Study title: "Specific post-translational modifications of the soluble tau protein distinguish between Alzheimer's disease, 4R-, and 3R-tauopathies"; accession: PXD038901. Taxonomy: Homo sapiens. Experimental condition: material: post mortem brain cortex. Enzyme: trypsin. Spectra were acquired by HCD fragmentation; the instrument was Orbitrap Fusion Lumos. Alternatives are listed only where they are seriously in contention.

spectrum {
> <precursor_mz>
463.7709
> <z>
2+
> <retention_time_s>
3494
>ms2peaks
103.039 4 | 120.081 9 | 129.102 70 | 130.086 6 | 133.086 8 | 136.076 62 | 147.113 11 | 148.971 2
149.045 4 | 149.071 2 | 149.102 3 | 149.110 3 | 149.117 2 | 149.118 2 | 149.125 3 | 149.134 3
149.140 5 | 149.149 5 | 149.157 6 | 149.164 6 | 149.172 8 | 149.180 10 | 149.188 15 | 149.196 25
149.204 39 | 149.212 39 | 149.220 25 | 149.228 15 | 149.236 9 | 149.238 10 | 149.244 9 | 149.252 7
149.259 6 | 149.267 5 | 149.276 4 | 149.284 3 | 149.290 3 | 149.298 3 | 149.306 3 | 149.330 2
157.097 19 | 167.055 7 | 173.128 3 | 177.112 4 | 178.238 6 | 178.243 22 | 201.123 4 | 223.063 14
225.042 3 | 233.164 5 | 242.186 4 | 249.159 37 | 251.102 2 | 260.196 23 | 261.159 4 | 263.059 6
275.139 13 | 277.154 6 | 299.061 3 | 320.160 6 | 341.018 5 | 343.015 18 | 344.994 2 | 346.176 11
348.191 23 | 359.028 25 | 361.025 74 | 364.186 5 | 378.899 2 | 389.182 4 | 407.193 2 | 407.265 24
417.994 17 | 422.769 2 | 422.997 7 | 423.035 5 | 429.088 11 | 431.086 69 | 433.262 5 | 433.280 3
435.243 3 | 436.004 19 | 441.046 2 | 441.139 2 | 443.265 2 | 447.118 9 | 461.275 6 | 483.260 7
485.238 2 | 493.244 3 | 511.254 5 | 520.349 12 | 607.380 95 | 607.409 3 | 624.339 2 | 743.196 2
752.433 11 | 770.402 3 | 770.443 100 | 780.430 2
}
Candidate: (carb)-LYSLFLK
Certainty: strong
Formula: C46H71N9O11; Precursor error: -0.1 ppm; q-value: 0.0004; Neutral mass: 925.527 Da
Ion assignments: {"y1": 147.113, "y2": 260.196, "y3": 407.265, "y4": 520.349, "y5": 607.380, "y6": 770.443, "b1": 157.097, "b2": 320.160, "b3": 407.193, "b6": 780.430, "y1-NH3": 130.086, "y2-H2O": 242.186, "y6-H2O": 752.433, "b3-H2O": 389.182, "a1": 129.102, "YSL-H2O internal": 346.176, "SLF internal": 348.191, "YSL internal": 364.186, "SLFL internal": 461.275, "YSLF internal": 511.254, "immonium F": 120.081, "immonium Y": 136.076}